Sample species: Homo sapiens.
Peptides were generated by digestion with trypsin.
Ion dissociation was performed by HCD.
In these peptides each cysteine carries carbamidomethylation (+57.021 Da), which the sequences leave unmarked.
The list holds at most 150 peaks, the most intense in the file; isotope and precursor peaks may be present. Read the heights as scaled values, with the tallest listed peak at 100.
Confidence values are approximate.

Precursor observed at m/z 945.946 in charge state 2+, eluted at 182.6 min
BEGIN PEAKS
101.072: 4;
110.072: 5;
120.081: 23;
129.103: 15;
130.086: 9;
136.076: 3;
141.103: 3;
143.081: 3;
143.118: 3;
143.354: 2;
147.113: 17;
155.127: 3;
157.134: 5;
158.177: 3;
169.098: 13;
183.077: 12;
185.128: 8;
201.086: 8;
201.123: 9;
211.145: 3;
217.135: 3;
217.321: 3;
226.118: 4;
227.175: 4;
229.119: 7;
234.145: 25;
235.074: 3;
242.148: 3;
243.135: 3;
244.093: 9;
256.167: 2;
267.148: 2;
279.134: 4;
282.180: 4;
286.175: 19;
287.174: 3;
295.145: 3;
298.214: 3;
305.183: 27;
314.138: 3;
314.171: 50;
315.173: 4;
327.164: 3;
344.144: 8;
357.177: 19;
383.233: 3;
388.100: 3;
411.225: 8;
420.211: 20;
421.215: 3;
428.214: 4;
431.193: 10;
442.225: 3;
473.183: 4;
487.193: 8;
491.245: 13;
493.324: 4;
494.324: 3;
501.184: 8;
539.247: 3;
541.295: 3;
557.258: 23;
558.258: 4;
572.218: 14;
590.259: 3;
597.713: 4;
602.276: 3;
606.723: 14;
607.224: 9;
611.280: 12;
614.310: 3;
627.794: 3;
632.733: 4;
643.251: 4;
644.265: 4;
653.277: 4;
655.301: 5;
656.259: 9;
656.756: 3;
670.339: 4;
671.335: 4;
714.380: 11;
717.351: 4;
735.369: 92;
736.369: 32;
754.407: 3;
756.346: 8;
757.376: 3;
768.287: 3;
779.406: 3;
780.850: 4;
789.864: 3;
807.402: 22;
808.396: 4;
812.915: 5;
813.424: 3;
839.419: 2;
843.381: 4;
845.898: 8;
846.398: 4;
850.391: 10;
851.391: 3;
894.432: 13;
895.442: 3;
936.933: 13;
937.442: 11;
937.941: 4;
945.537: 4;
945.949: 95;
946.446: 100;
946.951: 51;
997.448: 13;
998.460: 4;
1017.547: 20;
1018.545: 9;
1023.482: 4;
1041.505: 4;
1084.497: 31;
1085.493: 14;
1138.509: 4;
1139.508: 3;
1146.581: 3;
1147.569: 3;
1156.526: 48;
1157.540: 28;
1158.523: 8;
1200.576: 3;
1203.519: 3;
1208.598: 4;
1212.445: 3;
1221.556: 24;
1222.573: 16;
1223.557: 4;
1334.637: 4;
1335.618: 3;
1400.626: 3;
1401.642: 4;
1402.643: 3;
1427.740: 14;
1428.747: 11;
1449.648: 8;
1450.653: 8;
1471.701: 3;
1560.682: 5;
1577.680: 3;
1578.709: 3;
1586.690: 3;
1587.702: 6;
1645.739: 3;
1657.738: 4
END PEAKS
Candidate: (carb)-SAIQNLHSFDPFADASK [90%]
Modifications: carbamylation on the N-terminus; Formula: C83H123N23O28; Calculated mass: 1889.8908 Da; Bond coverage: 11 of 16; Protein match: Eukaryotic translation initiation factor 1 (EIF1, P41567); Order not fixed by the main ion series: S1-N5, P11-F12
What each peak is:
101.072 → imm Q
110.072 → imm H
120.081 → imm F
129.103 → y(1)-H2O
130.086 → y(1)-NH3
147.113 → y(1)
157.134 → internal AI-CO
185.128 → internal AI
234.145 → y(2)
242.148 → internal IQ
287.174 → a(3)
305.183 → y(3)
420.211 → y(4)
421.215 → y(4) isotope
431.193 → internal DPFA
487.193 → internal HSFD
491.245 → y(5)
539.247 → b(5)-H2O
557.258 → b(5)
558.258 → b(5) isotope
602.276 → y(11)-H2O++
611.280 → y(11)++
670.339 → b(6)
717.351 → y(7)-H2O
735.369 → y(7)
736.369 → y(7) isotope
807.402 → b(7)
850.391 → y(8)
851.391 → y(8) isotope
894.432 → b(8)
895.442 → b(8) isotope
936.933 → precursor-H2O++
937.442 → precursor-H2O++ isotope
937.941 → precursor-H2O++ 2nd isotope
945.949 → precursor++
946.446 → precursor++ isotope
946.951 → precursor++ 2nd isotope
997.448 → y(9)
1023.482 → b(9)-H2O
1041.505 → b(9)
1084.497 → y(10)
1085.493 → y(10) isotope
1138.509 → b(10)-H2O
1139.508 → b(10)-H2O isotope
1156.526 → b(10)
1203.519 → y(11)-H2O
1221.556 → y(11)
1334.637 → y(12)
1471.701 → b(13)
1586.690 → b(14)
1657.738 → b(15)